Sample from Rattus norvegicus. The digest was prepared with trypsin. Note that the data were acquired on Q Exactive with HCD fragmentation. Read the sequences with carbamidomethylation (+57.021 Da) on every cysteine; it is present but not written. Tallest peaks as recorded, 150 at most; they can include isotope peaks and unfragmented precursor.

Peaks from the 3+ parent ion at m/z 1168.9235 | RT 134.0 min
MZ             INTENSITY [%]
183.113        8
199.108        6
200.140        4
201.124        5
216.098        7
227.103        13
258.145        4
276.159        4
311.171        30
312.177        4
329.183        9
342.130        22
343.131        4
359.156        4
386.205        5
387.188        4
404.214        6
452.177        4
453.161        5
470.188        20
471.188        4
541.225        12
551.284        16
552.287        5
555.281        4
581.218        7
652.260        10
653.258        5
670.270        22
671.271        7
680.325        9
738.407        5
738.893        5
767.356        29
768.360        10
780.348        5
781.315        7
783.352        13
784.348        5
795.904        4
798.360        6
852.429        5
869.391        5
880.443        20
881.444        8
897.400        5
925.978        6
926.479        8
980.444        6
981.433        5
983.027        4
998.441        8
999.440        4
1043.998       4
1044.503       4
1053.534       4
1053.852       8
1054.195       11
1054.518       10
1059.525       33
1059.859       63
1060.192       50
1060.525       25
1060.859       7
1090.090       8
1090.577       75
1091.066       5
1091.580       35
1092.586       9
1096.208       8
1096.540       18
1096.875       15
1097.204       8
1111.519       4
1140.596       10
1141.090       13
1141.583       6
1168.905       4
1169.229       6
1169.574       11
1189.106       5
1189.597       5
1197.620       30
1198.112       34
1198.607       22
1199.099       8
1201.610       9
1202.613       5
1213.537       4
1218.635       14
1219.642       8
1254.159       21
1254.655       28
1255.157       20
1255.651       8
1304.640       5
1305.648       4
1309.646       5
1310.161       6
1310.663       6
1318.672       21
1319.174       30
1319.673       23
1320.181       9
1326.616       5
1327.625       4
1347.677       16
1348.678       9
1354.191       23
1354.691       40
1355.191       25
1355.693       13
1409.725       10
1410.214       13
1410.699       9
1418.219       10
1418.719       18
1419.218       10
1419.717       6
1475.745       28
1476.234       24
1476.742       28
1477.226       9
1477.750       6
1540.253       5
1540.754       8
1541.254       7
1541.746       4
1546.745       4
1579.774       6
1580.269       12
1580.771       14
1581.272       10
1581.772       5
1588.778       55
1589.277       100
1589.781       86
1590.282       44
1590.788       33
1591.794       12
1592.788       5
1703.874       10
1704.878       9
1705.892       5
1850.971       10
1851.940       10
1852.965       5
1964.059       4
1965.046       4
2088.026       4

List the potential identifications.
LSQPEDQAEINTGSALFIDKEQPILSEFQEK
Confidence: 0.99

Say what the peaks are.
1589.277 → y(28)(2+) iso1
1589.781 → y(28)(2+) iso2
1090.577 → y(9)
1059.859 → y(28)(3+) iso1
1588.778 → y(28)(2+)
1060.192 → y(28)(3+) iso2
1590.282 → y(28)(2+) iso3
1354.691 → y(24)(2+) iso1
1091.580 → y(9) iso1
1198.112 → y(21)(2+) iso1
1059.525 → y(28)(3+)
311.171 → b(3)-H2O
1319.174 → y(23)(2+) iso1
1197.620 → y(21)(2+)
767.356 → y(6)
1254.655 → y(22)(2+) iso1
1476.742 → y(26)(2+) iso2
1475.745 → y(26)(2+)
1355.191 → y(24)(2+) iso2
1060.525 → y(28)(3+) iso3
1476.234 → y(26)(2+) iso1
1319.673 → y(23)(2+) iso2
1354.191 → y(24)(2+)
342.130 → int. PED
670.270 → int. PEDQAE
1198.607 → y(21)(2+) iso2
1254.159 → y(22)(2+)
1318.672 → y(23)(2+)
1255.157 → y(22)(2+) iso2
880.443 → y(7)
470.188 → int. QPED
1418.719 → y(25)(2+) iso1
551.284 → y(4)
1347.677 → y(11)
1580.771 → y(28)-NH3(2+) iso1
1218.635 → y(10)
227.103 → int. PE
1141.090 → y(20)(2+) iso1
1355.693 → y(24)(2+) iso3
541.225 → int. PEDQA
1580.269 → y(28)-NH3(2+)
1581.272 → y(28)-NH3(2+) iso2
1140.596 → y(20)(2+)
768.360 → y(6) iso1
1703.874 → y(14)
1418.219 → y(25)(2+)
1409.725 → y(25)-NH3(2+)
1419.218 → y(25)(2+) iso2
1850.971 → y(15)
1348.678 → y(11) iso1
680.325 → y(5)
329.183 → b(3)
1704.878 → y(14) iso1
1320.181 → y(23)(2+) iso3
1092.586 → y(9) iso2
1201.610 → y(10)-NH3
1219.642 → y(10) iso1
1255.651 → y(22)(2+) iso3
183.113 → b(2)-H2O
926.479 → y(15)(2+) iso1
1199.099 → y(21)(2+) iso3
1540.754 → y(27)(2+) iso1
881.444 → y(7) iso1
998.441 → b(9)
216.098 → int. SQ
1541.254 → y(27)(2+) iso2
671.271 → int. PEDQAE iso1
980.444 → b(9)-H2O
199.108 → int. PE-CO
925.978 → y(15)(2+)
404.214 → y(3)
1419.717 → y(25)(2+) iso3
1141.583 → y(20)(2+) iso2
1579.774 → y(28)-H2O(2+)
798.360 → b(7)
1540.253 → y(27)(2+)
386.205 → y(3)-H2O
1309.646 → y(23)-H2O(2+)
852.429 → y(14)(2+)
1202.613 → y(10)-NH3 iso1
1304.640 → b(24)-NH3(2+)
869.391 → b(8)
1326.616 → b(12)
1705.892 → y(14) iso2
780.348 → b(7)-H2O
1189.106 → y(21)-NH3(2+)
981.433 → b(9)-NH3
201.124 → b(2)
1581.772 → y(28)-NH3(2+) iso3
552.287 → y(4) iso1
1964.059 → y(16)
276.159 → y(2)
999.440 → b(9) iso1
1541.746 → y(27)(2+) iso3
555.281 → b(5)
795.904 → y(13)(2+)
1327.625 → b(12) iso1
1111.519 → b(10)
1965.046 → y(16) iso1
387.188 → y(3)-NH3
258.145 → y(2)-H2O
471.188 → int. QPED iso1
312.177 → b(3)-H2O iso1
343.131 → int. PED iso1